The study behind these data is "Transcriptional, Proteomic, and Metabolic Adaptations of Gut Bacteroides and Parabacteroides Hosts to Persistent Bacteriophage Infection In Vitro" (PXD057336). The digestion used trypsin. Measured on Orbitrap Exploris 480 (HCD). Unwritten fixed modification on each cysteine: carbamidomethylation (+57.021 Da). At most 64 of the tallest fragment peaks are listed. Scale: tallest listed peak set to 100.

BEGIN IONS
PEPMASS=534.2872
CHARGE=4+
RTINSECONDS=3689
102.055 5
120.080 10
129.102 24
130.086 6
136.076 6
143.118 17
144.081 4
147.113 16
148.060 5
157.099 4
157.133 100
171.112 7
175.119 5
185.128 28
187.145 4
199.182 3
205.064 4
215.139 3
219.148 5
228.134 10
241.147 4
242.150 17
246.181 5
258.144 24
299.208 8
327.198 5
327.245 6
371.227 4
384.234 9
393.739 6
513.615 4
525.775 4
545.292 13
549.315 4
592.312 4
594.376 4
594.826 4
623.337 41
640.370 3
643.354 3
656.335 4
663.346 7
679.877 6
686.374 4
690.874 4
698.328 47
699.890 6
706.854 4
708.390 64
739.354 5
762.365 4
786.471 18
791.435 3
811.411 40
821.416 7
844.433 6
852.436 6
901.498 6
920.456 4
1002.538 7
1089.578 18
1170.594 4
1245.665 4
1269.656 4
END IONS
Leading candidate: NRLPIQTYEEVKPYVER, probable
PTMs: none | Error: -1.0 ppm | Explained intensity: 8% | Backbone bonds with an ion: 8 of 16 | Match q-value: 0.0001 | Order taken from the database: N1-L3, Y8-V11, P13-E16
Marked peaks: y1 = 175.119; y5 = 663.346; y6 = 791.435; y10 2+ = 656.335; y11 2+ = 706.854; b3 = 384.234; b4 2+ = 241.147; b5 = 594.376; y12-NH3 2+ = 762.365; immonium E = 102.055; immonium Y = 136.076
Another precursor seems to contribute: AIGIGVSTDPTKDVVK, charge 3, m/z 533.97; its peaks: y1 = 147.113; b2 = 185.128; b3 = 242.150; y2 = 246.181; y7 = 786.471; y8 = 901.498; y9 = 1002.538; y10 = 1089.578; y12 = 1245.665